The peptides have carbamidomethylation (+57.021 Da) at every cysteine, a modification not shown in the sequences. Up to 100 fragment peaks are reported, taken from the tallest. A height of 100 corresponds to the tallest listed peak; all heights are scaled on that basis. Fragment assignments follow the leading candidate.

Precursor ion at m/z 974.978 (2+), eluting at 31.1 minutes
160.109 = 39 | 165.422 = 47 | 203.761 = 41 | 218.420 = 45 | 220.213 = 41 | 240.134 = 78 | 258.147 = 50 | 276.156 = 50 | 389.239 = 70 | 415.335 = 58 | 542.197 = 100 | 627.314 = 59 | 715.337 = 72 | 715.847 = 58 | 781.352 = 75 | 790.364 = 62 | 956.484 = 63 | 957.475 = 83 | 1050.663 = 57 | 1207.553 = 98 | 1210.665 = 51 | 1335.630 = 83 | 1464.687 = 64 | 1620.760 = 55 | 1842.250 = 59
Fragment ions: {"258.147": "y2-H2O", "276.156": "y2", "389.239": "y3", "715.337": "b13++", "1207.553": "y10", "1335.630": "y11", "1464.687": "y12", "1620.760": "y14"}
Likeliest peptide: AKEGVEKAEETEQMIEK
Reliability: 90%
Modifications: none
Molecular formula: C81H137N21O32S
Intensity explained: 35%
Source protein: Synaptic vesicle membrane protein VAT-1 homolog-like (VAT1L, Q9HCJ6)
Residues: 2-18
Protein's organism: Homo sapiens

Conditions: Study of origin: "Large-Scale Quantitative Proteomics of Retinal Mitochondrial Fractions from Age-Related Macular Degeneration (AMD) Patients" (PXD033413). Taxonomy: Homo sapiens. Sample conditions: material: retinal pigment epithelium, organelle-enriched fraction; clinical group: early AMD (Minnesota Grading System stage 2). For digestion, trypsin was used. Instrument: Orbitrap Fusion Lumos.